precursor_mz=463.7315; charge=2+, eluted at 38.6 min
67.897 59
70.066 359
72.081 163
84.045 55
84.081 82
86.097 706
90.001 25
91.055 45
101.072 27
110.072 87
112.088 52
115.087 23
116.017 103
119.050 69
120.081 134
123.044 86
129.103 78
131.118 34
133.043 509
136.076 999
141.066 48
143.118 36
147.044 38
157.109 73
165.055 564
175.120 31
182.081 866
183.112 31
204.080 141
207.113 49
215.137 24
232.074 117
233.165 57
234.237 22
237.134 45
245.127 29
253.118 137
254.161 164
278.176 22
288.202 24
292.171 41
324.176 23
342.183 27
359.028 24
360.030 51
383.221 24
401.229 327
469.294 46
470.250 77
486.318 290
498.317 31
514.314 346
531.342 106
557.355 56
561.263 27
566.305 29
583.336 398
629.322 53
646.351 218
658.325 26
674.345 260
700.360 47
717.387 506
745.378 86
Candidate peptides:
  RPFIC(cam)AY (near certain)
Molecular formula: C43H63N11O10S | Precursor mass error: +0.5 ppm | Matched intensity: 68% | Bond coverage: 5 of 6 | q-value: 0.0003 | Measured neutral mass: 925.448 Da
Fragment matches:
- 182.081: y1
- 253.118: y2
- 254.161: b2
- 401.229: b3
- 514.314: b4
- 674.345: b5
- 745.378: b6
- 237.134: b2-NH3
- 383.221: b3-H2O
- 486.318: a4
- 646.351: a5
- 717.387: a6
- 204.080: int. C(cam)A-CO
- 232.074: int. C(cam)A
- 245.127: int. PF
- 70.066: Imm-P
- 86.097: Imm-L/I
- 112.088: Imm-R-NH3
- 120.081: Imm-F
- 133.043: Imm-C(cam)
- 136.076: Imm-Y

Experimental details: The sample originates from Rattus rattus. Bone decalcified in 10% formic acid; the insoluble pellet was extracted with guanidine hydrochloride, buffer-exchanged, reduced, alkylated, trypsin-digested and C18-desalted; nanoLC-MS/MS on a Q Exactive Plus with a top-10 DDA method. Conditions of this sample: material: limb bone; extract: acid-insoluble guanidine hydrochloride extract. Protein digestion was performed with trypsin.